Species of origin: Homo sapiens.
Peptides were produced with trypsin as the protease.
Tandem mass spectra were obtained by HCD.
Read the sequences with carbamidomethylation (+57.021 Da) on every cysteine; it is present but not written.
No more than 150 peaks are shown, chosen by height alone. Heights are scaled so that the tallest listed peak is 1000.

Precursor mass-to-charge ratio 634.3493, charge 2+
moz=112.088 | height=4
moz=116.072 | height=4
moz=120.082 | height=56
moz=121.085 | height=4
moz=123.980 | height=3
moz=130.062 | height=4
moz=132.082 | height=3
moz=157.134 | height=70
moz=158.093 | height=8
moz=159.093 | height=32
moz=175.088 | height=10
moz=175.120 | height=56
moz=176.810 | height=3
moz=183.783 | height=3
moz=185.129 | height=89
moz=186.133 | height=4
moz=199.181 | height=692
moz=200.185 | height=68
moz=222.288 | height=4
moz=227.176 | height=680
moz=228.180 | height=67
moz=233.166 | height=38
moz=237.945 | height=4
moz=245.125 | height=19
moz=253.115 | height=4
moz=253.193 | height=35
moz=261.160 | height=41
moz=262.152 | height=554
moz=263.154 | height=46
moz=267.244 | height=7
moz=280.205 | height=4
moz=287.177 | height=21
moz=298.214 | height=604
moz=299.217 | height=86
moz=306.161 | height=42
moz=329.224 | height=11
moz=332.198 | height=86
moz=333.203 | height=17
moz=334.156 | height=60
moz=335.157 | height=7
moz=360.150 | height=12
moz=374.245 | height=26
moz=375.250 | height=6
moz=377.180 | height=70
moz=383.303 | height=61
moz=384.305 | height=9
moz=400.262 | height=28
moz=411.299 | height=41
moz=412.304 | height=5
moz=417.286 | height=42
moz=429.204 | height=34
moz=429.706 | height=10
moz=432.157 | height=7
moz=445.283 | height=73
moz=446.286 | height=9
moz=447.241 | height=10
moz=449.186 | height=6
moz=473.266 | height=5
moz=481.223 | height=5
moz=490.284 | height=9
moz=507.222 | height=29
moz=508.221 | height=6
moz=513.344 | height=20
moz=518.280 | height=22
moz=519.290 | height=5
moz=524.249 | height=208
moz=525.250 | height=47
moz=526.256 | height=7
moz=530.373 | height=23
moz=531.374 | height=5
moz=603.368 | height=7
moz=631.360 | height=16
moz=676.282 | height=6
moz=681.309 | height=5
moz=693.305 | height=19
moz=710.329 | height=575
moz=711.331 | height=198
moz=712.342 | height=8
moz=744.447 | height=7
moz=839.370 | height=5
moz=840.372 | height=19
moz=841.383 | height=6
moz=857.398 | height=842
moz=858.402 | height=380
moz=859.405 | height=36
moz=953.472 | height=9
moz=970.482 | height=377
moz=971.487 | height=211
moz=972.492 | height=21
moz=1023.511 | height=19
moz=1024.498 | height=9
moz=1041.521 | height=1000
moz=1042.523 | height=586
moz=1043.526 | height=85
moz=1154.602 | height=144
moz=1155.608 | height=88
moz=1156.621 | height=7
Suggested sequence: ILALFWFDSR, 0.99
Share of listed intensity explained: 96% | Species: Homo sapiens
Annotation: 175.120 y1, 262.152 y2, 377.180 y3, 524.249 y4, 710.329 y5, 857.398 y6, 429.204 y6(2+), 970.482 y7, 1041.521 y8, 1154.602 y9, 227.176 b2, 298.214 b3, 411.299 b4, 744.447 b6, 158.093 y1-NH3, 245.125 y2-NH3, 360.150 y3-NH3, 507.222 y4-NH3, 693.305 y5-NH3, 840.372 y6-NH3, 1023.511 y8-H2O, 1024.498 y8-NH3, 280.205 b3-H2O, 199.181 a2, 383.303 a4, 157.134 int(LA-CO), 185.129 int(LA), 233.166 int(LF-CO), 261.160 int(LF), 306.161 int(FW-CO), 332.198 int(ALF), 334.156 int(FW), 445.283 int(LALF), 447.241 int(LFW), 449.186 int(WFD), 481.223 int(FWF), 518.280 int(ALFW), 112.088 imm(R-NH3), 120.082 imm(F), 159.093 imm(W), 121.085 imm(F) 13C, 186.133 int(LA) 13C, 200.185 a2 13C, 228.180 b2 13C, 263.154 y2 13C, 299.217 b3 13C, 333.203 int(ALF) 13C, 335.157 int(FW) 13C, 384.305 a4 13C, 412.304 b4 13C, 429.706 y6(2+) 13C, 446.286 int(LALF) 13C, 508.221 y4-NH3 13C, 525.250 y4 13C, 526.256 y4 13C2, 711.331 y5 13C, 858.402 y6 13C, 859.405 y6 13C2, 971.487 y7 13C, 972.492 y7 13C2, 1042.523 y8 13C, 1043.526 y8 13C2, 1155.608 y9 13C, 1156.621 y9 13C2